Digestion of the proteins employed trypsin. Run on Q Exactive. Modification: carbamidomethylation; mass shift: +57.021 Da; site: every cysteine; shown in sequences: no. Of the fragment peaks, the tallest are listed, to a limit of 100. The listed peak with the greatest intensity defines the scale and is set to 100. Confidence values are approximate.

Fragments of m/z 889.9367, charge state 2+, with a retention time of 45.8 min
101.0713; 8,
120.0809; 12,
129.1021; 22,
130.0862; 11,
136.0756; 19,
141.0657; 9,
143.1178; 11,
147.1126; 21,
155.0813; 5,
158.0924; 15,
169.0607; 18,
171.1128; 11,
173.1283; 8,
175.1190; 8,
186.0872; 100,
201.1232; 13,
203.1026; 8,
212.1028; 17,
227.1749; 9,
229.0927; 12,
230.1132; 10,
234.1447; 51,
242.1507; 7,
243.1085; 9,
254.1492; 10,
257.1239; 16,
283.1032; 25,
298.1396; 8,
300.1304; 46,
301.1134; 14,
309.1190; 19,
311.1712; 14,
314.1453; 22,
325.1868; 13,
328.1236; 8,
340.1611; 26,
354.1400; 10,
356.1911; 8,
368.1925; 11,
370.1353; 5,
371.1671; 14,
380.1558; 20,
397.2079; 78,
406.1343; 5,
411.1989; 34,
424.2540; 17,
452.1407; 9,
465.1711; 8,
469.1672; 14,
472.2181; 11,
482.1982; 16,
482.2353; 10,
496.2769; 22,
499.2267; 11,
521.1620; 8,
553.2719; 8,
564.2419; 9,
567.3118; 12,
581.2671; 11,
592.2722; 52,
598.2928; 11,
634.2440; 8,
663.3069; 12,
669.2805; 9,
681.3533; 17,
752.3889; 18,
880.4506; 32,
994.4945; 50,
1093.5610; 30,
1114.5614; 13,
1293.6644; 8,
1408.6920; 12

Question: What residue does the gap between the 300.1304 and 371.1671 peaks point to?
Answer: The step is 71.0367; alanine (A) has residue mass 71.0371 and matches it.

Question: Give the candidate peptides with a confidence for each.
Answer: ANNADSLVNGAANAVYSK 99%

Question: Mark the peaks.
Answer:
| m/z | ion |
|---|---|
| 186.0872 | b2 |
| 397.2079 | y3 |
| 234.1447 | y2 |
| 994.4945 | y10 |
| 300.1304 | b3 |
| 880.4506 | y9 |
| 1093.5610 | y11 |
| 283.1032 | b3-NH3 |
| 496.2769 | y4 |
| 129.1021 | y1-H2O |
| 314.1453 | int. NGAA |
| 147.1126 | y1 |
| 136.0756 | Y immonium |
| 169.0607 | b2-NH3 |
| 752.3889 | y7 |
| 681.3533 | y6 |
| 257.1239 | int. AAN |
| 158.0924 | a2 |
| 371.1671 | b4 |
| 469.1672 | b5-NH3 |
| 301.1134 | int. NAD |
| 201.1232 | int. SL |
| 567.3118 | y5 |
| 229.0927 | int. NN |
| 1408.6920 | y14 |
| 130.0862 | y1-NH3 |
| 171.1128 | int. AV |
| 143.1178 | int. AV-CO |
| 354.1400 | b4-NH3 |
| 243.1085 | int. NGA |
| 669.2805 | b7-NH3 |
| 173.1283 | int. SL-CO |
| 356.1911 | int. ANAV |

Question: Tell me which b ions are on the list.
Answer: b2, b3 and b4.

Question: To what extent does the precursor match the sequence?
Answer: Since the calculated m/z is 889.9370, the error works out to -0.4 ppm.

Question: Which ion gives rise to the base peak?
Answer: m/z 186.0872 is b2: the first 2 residues (AN), charge 1+.

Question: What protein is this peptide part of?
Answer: C-phycocyanin alpha subunit (cpcA1, P13530), residues 46 to 63; number of other genes with the same peptide: 1.